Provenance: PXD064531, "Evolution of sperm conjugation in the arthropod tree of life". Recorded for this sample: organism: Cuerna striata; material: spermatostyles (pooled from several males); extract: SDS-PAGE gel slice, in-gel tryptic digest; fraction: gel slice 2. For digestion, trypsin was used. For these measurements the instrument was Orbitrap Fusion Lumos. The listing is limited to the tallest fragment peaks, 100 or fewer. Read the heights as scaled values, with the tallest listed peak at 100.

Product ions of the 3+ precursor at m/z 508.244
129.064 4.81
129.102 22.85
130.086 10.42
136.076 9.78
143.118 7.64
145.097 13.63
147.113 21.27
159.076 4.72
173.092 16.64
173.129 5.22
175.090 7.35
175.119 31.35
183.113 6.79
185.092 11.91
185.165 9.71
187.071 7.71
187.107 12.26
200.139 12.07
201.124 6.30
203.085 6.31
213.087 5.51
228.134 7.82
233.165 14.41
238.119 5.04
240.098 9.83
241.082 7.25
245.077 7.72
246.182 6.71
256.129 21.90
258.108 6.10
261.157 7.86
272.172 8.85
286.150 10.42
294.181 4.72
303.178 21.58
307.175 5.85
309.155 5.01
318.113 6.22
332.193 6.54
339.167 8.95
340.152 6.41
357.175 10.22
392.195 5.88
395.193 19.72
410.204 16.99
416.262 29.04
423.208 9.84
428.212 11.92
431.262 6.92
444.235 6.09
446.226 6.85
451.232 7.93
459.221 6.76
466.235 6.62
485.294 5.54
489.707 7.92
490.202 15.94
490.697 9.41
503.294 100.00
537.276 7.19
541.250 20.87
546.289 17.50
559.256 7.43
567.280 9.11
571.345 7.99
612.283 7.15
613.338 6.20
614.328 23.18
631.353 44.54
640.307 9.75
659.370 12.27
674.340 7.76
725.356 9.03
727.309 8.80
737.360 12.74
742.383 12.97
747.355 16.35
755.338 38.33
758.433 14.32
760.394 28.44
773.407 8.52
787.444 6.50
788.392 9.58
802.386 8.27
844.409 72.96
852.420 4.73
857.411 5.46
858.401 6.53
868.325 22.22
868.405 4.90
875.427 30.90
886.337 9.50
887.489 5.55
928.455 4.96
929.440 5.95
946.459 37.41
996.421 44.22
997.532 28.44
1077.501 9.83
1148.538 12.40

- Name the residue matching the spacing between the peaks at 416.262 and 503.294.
  That is a gap of 87.032, so it matches serine (S) (residue mass 87.032).

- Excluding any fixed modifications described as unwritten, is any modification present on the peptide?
  None to report.

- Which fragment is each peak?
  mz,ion
175.119,y1
303.178,y2
416.262,y3
503.294,y4
631.353,y5
760.394,y6
875.427,y7
946.459,y8
1077.501,y9
1148.538,y10
173.092,b2
446.226,b5
286.150,y2-17
613.338,y5-18
614.328,y5-17
307.175,y5-18(2+)
742.383,y6-18
857.411,y7-18
858.401,y7-17
928.455,y8-18
929.440,y8-17
256.129,b3-18
357.175,b4-18
428.212,b5-18
559.256,b6-18
145.097,a2
318.113,MAD internal

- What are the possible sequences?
  ATTTAMADEQSLQR
Reliability: confident

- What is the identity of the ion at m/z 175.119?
  m/z 175.119 is identified as y1, representing the last residue (R), charge 1+.